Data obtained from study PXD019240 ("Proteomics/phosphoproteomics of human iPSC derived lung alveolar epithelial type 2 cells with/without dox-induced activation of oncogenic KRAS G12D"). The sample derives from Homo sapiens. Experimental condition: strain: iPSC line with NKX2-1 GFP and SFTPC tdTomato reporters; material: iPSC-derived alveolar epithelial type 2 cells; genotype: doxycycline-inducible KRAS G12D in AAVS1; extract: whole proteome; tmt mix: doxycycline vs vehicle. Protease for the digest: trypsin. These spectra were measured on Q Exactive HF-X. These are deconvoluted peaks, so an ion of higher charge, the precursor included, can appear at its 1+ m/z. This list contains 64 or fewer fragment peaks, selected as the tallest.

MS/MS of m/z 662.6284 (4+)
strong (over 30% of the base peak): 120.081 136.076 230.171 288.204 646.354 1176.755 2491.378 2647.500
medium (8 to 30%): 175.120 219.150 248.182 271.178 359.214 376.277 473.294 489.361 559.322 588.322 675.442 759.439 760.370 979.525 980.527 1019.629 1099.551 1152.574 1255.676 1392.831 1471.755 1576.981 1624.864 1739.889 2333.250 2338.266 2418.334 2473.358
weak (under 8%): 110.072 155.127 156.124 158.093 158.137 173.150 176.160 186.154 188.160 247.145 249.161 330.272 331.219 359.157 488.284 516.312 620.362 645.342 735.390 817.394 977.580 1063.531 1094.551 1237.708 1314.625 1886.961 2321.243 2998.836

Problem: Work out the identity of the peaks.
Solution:
- 376.277: y1 +K(tmt)
- 489.361: y2 +I
- 675.442: y3 +W
- 1176.755: y6 +GSK(tmt)
- 1392.831: y8 +TD
- 359.214: b1 +(tmt)-E
- 977.580: b4 +FNK(tmt)
- 1255.676: b6 +YD
- 1471.755: b8 +TD
- 331.219: a1
- 2647.500: p
- 120.081: Imm-F
- 136.076: Imm-Y
- 230.171: intact tag

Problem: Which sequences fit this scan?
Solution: (tmt)-EFNK(tmt)YDTDGSK(tmt)WIK(tmt), probability 99%

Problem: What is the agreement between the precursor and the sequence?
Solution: Calculated m/z 662.6280 implies an error of +0.6 ppm.

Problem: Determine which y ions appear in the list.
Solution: y1, y2, y3, y6 and y8.